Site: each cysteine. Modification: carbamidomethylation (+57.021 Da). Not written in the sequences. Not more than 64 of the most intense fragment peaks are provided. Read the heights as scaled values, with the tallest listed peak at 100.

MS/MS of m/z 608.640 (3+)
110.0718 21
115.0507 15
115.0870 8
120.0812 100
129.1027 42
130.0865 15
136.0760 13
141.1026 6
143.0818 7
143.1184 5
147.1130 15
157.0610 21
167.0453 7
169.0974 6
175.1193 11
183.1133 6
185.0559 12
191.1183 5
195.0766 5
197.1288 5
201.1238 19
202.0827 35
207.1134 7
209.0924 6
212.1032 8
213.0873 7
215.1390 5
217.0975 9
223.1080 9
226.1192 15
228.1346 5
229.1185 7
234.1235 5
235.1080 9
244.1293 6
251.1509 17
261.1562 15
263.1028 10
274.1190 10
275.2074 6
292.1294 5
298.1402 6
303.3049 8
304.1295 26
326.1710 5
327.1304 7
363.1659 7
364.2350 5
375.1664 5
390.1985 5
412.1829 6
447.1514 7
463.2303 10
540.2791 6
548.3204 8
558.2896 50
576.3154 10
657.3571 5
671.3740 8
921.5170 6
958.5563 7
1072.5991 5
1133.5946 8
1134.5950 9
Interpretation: SNFDLNPDLHLPAENK
Conf.: 0.99
Modifications: none; Theoretical neutral mass: 1822.8850 Da; Explained intensity: 66%; Bonds covered: 8 of 15; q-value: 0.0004; Protein: Nardilysin (Nrdc, Q8BHG1); Protein positions: 657-672; Observed mass: 1822.898 Da; Residues whose order the peaks leave open: S1-N2, F3-N6, P7-D8, L9-H10, P12-A13
Peak labels: 147.1130 [y1] | 261.1562 [y2] | 390.1985 [y3] | 558.2896 [y5] | 671.3740 [y6] | 921.5170 [y8] | 1133.5946 [y10] | 202.0827 [b2] | 129.1027 [y1-18] | 130.0865 [y1-17] | 244.1293 [y2-17] | 540.2791 [y5-18] | 185.0559 [b2-17] | 447.1514 [b4-17] | 141.1026 [internal-PA-28] | 169.0974 [internal-PA] | 201.1238 [internal-DL-28] | 212.1032 [internal-NP] | 213.0873 [internal-PD] | 228.1346 [internal-LN] | 229.1185 [internal-DL] | 235.1080 [internal-FD-28] | 251.1509 [internal-LH] | 263.1028 [internal-FD] | 298.1402 [internal-PAE] | 326.1710 [internal-PDL] | 327.1304 [internal-NPD] | 364.2350 [internal-LHL] | 412.1829 [internal-PAEN] | 463.2303 [internal-PDLH] | 576.3154 [internal-PDLHL] | 110.0718 [imm H] | 120.0812 [imm F] | 1134.5950 [y10 isotope]

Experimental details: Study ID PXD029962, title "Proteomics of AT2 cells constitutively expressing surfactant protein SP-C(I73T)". The biological material was derived from Mus musculus. The sample: strain: C57BL/6J; material: isolated lung alveolar type 2 cells; genotype: wild type (WT/CreERT). The proteins underwent trypsin digestion. Fragment spectra were generated by HCD and measured on Q Exactive HF.